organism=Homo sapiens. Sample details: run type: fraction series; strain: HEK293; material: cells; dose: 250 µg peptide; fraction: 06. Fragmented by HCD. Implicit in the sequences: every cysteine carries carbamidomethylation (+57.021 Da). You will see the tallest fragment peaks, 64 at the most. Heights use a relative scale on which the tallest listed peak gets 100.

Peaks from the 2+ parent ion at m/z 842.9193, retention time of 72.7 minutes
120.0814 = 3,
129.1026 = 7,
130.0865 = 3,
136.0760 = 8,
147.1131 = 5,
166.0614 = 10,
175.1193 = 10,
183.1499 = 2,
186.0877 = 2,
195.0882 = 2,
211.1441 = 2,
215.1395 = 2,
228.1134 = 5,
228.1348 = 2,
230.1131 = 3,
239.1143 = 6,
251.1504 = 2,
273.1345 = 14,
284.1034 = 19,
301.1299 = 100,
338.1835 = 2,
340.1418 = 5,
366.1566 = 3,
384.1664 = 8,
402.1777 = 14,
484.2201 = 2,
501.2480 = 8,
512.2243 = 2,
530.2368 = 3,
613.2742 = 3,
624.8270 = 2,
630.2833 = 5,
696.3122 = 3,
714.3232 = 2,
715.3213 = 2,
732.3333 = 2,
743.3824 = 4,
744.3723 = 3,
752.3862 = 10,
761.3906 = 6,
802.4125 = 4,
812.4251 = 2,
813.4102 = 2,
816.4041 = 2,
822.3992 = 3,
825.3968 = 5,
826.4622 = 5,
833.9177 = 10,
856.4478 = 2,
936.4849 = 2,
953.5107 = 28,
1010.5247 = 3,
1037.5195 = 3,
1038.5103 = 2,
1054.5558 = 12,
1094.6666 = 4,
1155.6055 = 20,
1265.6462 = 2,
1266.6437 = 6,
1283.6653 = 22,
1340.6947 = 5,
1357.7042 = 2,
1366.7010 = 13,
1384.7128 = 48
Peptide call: YHTQTTPLIEYYR
Confidence: very high, 99%
Other possibilities: none in contention
Modifications: none; Elemental formula: C78H113N19O23; Calculated mass: 1683.8257 Da; Organism: Homo sapiens; Neutral mass: 1683.824 Da; Order not fixed by the main ion series: P7-I9
Interpreted peaks: {"136.0760": "Imm-Y", "175.1193": "y1", "183.1499": "int PL-CO", "211.1441": "int PL", "230.1131": "int TQ", "239.1143": "int HT", "273.1345": "a2", "301.1299": "b2", "338.1835": "y2", "384.1664": "b3-H2O", "402.1777": "b3", "484.2201": "y3-NH3", "501.2480": "y3", "512.2243": "b4-H2O", "530.2368": "b4", "613.2742": "b5-H2O", "630.2833": "y4", "714.3232": "b6-H2O", "732.3333": "b6", "752.3862": "y12-H2O^2", "761.3906": "y12^2", "833.9177": "precursor-H2O^2", "936.4849": "y7-NH3", "953.5107": "y7", "1054.5558": "y8", "1155.6055": "y9", "1265.6462": "y10-H2O", "1266.6437": "y10-NH3", "1283.6653": "y10", "1366.7010": "y11-H2O", "1384.7128": "y11"}